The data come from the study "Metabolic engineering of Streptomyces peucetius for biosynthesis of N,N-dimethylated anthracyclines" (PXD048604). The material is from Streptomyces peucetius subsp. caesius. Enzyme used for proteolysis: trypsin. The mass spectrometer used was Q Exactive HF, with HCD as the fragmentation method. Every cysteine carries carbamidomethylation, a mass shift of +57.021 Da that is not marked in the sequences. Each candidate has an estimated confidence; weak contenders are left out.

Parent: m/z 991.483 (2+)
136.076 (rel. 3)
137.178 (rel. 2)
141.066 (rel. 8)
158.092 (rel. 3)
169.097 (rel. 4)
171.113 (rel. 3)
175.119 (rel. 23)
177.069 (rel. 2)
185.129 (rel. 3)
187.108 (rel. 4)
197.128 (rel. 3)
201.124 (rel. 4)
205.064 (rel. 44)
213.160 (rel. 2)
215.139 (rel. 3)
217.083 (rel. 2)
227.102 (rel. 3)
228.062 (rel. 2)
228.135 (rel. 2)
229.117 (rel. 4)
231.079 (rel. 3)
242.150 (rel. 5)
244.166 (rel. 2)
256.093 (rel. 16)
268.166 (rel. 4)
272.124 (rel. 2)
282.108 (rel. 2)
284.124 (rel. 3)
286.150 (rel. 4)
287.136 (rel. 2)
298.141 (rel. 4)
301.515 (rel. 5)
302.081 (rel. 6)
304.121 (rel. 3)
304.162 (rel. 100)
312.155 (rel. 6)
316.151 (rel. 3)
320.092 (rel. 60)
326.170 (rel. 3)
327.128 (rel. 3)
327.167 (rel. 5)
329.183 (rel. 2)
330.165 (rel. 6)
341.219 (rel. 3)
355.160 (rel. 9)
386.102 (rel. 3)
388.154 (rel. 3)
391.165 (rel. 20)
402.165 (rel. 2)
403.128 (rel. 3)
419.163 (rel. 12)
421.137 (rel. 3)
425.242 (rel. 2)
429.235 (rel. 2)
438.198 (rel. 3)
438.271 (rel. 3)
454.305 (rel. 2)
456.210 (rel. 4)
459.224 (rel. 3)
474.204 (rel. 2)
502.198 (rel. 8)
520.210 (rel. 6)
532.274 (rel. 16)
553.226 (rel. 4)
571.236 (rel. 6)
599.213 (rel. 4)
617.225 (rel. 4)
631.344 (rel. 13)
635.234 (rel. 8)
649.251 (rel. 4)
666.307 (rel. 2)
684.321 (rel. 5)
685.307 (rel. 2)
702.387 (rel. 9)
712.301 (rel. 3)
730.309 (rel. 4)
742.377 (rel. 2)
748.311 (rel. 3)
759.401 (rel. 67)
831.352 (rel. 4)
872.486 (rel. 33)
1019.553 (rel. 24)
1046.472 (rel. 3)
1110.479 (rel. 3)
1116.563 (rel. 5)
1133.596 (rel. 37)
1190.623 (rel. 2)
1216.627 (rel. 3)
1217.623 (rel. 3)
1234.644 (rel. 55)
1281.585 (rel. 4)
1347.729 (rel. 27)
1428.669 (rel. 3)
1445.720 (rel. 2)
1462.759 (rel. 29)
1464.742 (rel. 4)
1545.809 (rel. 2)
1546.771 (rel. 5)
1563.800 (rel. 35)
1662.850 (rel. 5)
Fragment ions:
175.119  y1 +R
304.162  y2 +E
532.274  y4 +ID
631.344  y5 +V
759.401  y7 +GA
872.486  y8 +I
1019.553  y9 +F
1133.596  y10 +N
1234.644  y11 +T
1347.729  y12 +L
1462.759  y13 +D
205.064  b2 +M(+15.99)G
320.092  b3 +D
419.163  b4 +V
520.210  b5 +T
635.234  b6 +D
1110.479  b10
158.092  y1-NH3
286.150  y2-H2O
287.136  y2-NH3
402.165  y3-NH3
742.377  y7-NH3
1116.563  y10-NH3
1216.627  y11-H2O
1217.623  y11-NH3
1445.720  y13-NH3
141.066  b2-CH4SO
256.093  b3-CH4SO
302.081  b3-H2O
355.160  b4-CH4SO
456.210  b5-CH4SO
502.198  b5-H2O
571.236  b6-CH4SO
617.225  b6-H2O
684.321  b7-CH4SO
730.309  b7-H2O
831.352  b8-H2O
177.069  a2
391.165  a4
171.113  internal-IG
197.128  internal-LT-H2O
201.124  internal-VT
213.160  internal-VI
215.139  internal-LT
217.083  internal-TD
228.135  internal-GAV
229.117  internal-DL
242.150  internal-IGA
272.124  internal-GDV
298.141  internal-DVT-H2O
312.155  internal-TDL-H2O
316.151  internal-DVT
329.183  internal-LTN
330.165  internal-TDL
341.219  internal-IGAV
429.235  internal-VTDL
Likeliest peptide: M(+15.99)GDVTDLTNFIGAVIDER
Confidence: very strong, 99%
Modifications: oxidation on M1
Chemical formula: C84H136N22O31S
Theoretical neutral mass: 1980.9463 Da
Intensity explained: 81%
Backbone bonds with an ion: 14 of 17
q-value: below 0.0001